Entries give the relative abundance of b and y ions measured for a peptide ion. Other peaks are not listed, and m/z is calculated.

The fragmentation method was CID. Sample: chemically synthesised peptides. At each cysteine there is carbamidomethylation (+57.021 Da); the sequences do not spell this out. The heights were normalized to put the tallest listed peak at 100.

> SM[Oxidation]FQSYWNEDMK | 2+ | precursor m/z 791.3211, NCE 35
235.0747 10 b2
278.1533 11 y2
382.1431 17 b3
393.1802 13 y3
493.2078 2 y7(2+)
510.2017 18 b4
522.2228 14 y4
536.7239 4 y8(2+)
597.2337 16 b5
600.7531 1 y9(2+)
636.2657 53 y5
674.2874 18 y10(2+)
747.8051 8 y11(2+)
760.2971 21 b6
822.3451 76 y6
946.3763 18 b7
985.4084 50 y7
1060.4193 7 b8
1072.4404 100 y8
1189.4619 11 b9
1200.4990 29 y9
1304.4888 14 b10
1347.5674 64 y10
1435.5293 8 b11

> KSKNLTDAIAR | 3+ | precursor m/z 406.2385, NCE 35
175.1190 4 y1
215.6423 2 y4(2+)
216.1343 2 b2
246.1561 13 y2
273.1557 1 y5(2+)
286.1818 3 b5(2+)
323.6796 4 y6(2+)
336.7056 5 b6(2+)
344.2292 2 b3
359.2401 23 y3
380.2216 4 y7(2+)
429.7376 1 b8(2+)
430.2773 46 y4
458.2722 1 b4
486.2797 3 b9(2+)
501.2906 4 y9(2+)
521.7982 2 b10(2+)
545.3042 100 y5
571.3562 3 b5
646.3519 11 y6
672.4039 1 b6
759.4359 1 y7
873.4789 3 y8

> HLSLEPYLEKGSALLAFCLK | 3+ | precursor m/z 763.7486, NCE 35
251.1503 10 b2
260.1969 2 y2
338.1823 3 b3
420.2275 5 y3
432.7542 2 y7(2+)
468.2728 2 y8(2+)
477.2582 2 b8(2+)
567.2960 8 y4
580.3090 19 b5
604.3470 14 y11(2+)
634.3377 6 b11(2+)
638.3331 14 y5
668.8683 14 y12(2+)
677.8537 8 b12(2+)
713.3723 6 b13(2+)
751.4171 24 y6
806.9420 3 y14(2+)
826.4564 6 b15(2+)
840.4250 6 b7
855.4684 29 y15(2+)
861.9749 3 b16(2+)
864.5012 13 y7
919.9897 6 y16(2+)
935.5383 11 y8
953.5091 8 b8
976.5317 10 y17(2+)
1015.5244 11 b18(2+)
1020.0477 100 y18(2+)
1022.5703 14 y9
1072.0664 8 b19(2+)
1076.5897 21 y19(2+)
1079.5918 30 y10
1082.5516 19 b9
1207.6868 3 y11
1267.6681 2 b11
1336.7294 2 y12

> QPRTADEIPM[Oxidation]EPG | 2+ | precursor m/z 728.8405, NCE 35
302.1347 2 y3
483.2674 1 b4
546.2228 100 y5
554.3045 2 b5
578.2768 3 b10(2+)
642.7981 22 b11(2+)
659.3069 5 y6
664.8112 1 y12(2+)
669.3315 2 b6
691.3245 3 b12(2+)
798.3741 4 b7
911.4581 82 b8
1155.5463 4 b10
1284.5889 14 b11

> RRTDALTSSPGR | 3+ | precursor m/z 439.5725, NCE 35
157.1084 3 b2(2+)
165.1002 1 y3(2+)
175.1190 5 y1
207.6322 4 b3(2+)
265.1457 100 b4(2+)
300.6642 5 b5(2+)
302.6561 1 y6(2+)
313.2095 2 b2
329.1932 6 y3
357.2063 7 b6(2+)
359.1981 2 y7(2+)
394.7167 2 y8(2+)
407.7301 8 b7(2+)
414.2572 4 b3
416.2252 10 y4
451.2462 2 b8(2+)
452.2302 3 y9(2+)
494.7621 8 b9(2+)
503.2572 10 y5
529.2841 3 b4
543.2885 2 b10(2+)
571.7993 10 b11(2+)
580.8046 6 y11(2+)
604.3049 9 y6
717.3890 3 y7
788.4261 28 y8

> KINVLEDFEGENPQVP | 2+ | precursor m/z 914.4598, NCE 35
440.2504 2 y4
455.2976 1 b4
554.2933 1 y5
568.3817 2 b5
697.4243 2 b6
807.3939 8 b14(2+)
812.4512 1 b7
856.9282 100 b15(2+)
959.5197 2 b8
1016.4683 2 y9
1088.5623 3 b9
1145.5837 1 b10
1274.6263 3 b11
1388.6692 5 b12

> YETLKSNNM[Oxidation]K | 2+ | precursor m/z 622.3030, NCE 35
293.1132 44 b2
294.1482 10 y2
369.1842 8 y6(2+)
394.1609 55 b3
408.1911 6 y3
425.7262 4 y7(2+)
476.2500 100 y8(2+)
507.2449 12 b4
522.2341 14 y4
540.7713 17 y9(2+)
549.2502 4 b9(2+)
609.2661 79 y5
635.3399 4 b5
722.3719 8 b6
737.3610 59 y6
836.4149 5 b7
850.4451 22 y7
950.4578 7 b8
951.4928 41 y8
1080.5354 3 y9
1097.4932 7 b9

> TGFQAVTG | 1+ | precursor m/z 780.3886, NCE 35
276.1554 2 y3
306.1448 2 b3
434.2034 7 b4
475.2511 2 y5
505.2405 19 b5
604.3090 100 b6
622.3195 1 y6
705.3566 37 b7